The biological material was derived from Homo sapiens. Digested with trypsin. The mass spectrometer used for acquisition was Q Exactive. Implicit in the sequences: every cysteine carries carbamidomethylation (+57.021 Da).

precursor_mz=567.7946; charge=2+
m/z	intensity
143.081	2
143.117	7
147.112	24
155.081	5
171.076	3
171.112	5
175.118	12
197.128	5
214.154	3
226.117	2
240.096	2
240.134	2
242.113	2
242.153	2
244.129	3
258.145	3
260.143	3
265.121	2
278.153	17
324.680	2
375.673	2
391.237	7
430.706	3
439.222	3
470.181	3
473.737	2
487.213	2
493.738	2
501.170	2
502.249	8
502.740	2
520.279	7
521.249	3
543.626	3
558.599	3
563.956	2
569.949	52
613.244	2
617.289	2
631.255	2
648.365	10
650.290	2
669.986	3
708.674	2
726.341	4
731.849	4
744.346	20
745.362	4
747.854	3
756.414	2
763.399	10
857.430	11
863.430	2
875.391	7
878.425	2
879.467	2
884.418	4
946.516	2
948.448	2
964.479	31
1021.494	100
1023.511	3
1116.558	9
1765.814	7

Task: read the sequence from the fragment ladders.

The precursor, m/z 567.7946 with charge state 2+, has neutral mass 1133.575 Da.

y series, read from the C-terminus, beginning at water plus a proton (19.018):
y1 147.112: +128.094 = K
y2 278.153: +131.041 = M
y3 391.237: +113.084 = L/I
y4 520.279: +129.042 = E
y5 648.365: +128.086 = K
y6 763.399: +115.034 = D
y8 964.479: +201.080 = possibly N + S (order not shown)
y9 1021.494: +57.015 = G
Whole peptide (MH+) minus the last y ion: 113.09 = L/I

Starting from a proton (1.007), the b series reads from the N-terminus:
b2 171.112: +170.105 = possibly A + V, or G + L/I (order not shown)
b3 258.145: +87.033 = S
b5 487.213: +229.068 = possibly D + N (order not shown)
b7 744.346: +257.133 = possibly A + W, or E + K, or R + T (order not shown)
b8 857.430: +113.084 = L/I
Between the last b ion and the whole peptide (MH+ - H2O): 259.14 = possibly K + M (order not shown)

The complement of y 763.399 lies 114.05 from b 258.145: N

Calculated mass 1133.575 Da; matched peptide LGSNDKEIMK. The ladders do not distinguish L from I.

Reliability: 99%
Marked peaks:
147.112	y1
278.153	y2
391.237	y3
520.279	y4
648.365	y5
763.399	y6
439.222	y7^2
964.479	y8
1021.494	y9
171.112	b2
258.145	b3
487.213	b5
744.346	b7
857.430	b8
260.143	y2-H2O
430.706	y7-NH3^2
473.737	y8-H2O^2
502.249	y9-H2O^2
502.740	y9-NH3^2
240.134	b3-H2O
470.181	b5-NH3
726.341	b7-H2O
143.117	a2
244.129	int(DK)